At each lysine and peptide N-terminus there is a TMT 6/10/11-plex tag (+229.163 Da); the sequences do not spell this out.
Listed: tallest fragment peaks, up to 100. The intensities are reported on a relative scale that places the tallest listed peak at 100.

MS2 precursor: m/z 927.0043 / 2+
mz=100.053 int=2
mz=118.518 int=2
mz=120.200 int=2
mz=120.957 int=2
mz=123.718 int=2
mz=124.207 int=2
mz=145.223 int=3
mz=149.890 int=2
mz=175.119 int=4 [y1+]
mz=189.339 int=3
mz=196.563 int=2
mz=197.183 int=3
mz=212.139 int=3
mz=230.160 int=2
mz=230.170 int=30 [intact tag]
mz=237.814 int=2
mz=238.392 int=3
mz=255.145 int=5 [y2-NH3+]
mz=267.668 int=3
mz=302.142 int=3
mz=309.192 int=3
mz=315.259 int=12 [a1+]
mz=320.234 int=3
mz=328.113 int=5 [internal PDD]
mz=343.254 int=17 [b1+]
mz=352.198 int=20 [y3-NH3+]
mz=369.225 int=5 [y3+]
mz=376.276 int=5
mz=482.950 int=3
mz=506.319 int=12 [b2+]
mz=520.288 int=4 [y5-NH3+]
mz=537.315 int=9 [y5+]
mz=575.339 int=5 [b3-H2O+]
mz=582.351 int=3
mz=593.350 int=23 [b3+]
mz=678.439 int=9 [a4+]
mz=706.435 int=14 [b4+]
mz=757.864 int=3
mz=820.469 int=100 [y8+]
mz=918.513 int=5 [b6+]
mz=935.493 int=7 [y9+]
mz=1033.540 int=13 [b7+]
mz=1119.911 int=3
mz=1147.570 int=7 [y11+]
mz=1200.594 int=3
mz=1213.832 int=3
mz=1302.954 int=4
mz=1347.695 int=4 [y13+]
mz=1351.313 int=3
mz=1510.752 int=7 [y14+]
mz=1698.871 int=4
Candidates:
- IYSLPDDPSVPAPPR: 99%
Modifications: only the fixed ones; Calculated monoisotopic mass: 1851.9934 Da; Precursor mass error: +0.4 ppm; Matched intensity: 80%; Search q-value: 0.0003; Residues the ladder does not order: P5-D6, P8-V10, P11-A12

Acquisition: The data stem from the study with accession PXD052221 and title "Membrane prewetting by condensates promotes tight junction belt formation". The specimen is from Canis lupus familiaris. Experimental condition: strain: MDCK-II. Proteins were subjected to digestion with trypsin. Instrument used: Orbitrap Fusion Lumos.